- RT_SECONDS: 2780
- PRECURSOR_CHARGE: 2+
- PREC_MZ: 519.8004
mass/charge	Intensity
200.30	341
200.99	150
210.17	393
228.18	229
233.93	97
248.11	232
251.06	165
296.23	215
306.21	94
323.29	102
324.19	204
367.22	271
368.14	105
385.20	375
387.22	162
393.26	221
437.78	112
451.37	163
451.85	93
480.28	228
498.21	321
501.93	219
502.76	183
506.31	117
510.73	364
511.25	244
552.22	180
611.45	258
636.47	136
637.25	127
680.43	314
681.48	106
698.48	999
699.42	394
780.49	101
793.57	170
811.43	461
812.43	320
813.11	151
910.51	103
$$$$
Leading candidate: QVISIIHTQ
Estimated probability: 99%
Modifications: none; Calculated monoisotopic mass: 1037.5869 Da; Error: -0.7 ppm; Share of listed intensity explained: 56%; Bond coverage: 7 of 8; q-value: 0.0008; Neutral mass: 1037.586 Da; Specificity: one end was not made by the enzyme
Assigned peaks: 210.17 b(2)-H2O | 228.18 b(2) | 248.11 y(2) | 306.21 y(5)++ | 323.29 b(3)-H2O | 324.19 b(3)-NH3 | 367.22 y(3)-H2O | 385.20 y(3) | 480.28 y(4)-H2O | 498.21 y(4) | 510.73 parent-H2O++ | 611.45 y(5) | 636.47 b(6)-H2O | 698.48 y(6) | 699.42 y(6) isotope | 811.43 y(7) | 910.51 y(8)

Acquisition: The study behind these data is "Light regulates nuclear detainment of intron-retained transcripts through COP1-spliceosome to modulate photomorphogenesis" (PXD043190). Sampled organism(s): Arabidopsis thaliana. Experimental condition: genotype: DCS6 overexpression (YFP tag); treatment: immunoprecipitation bait DCS6 (YFP tag). The peptides result from digestion with trypsin. MS2 spectra: HCD, acquired on Orbitrap Fusion. Fragments were measured at unit resolution, so match them within 0.5 m/z.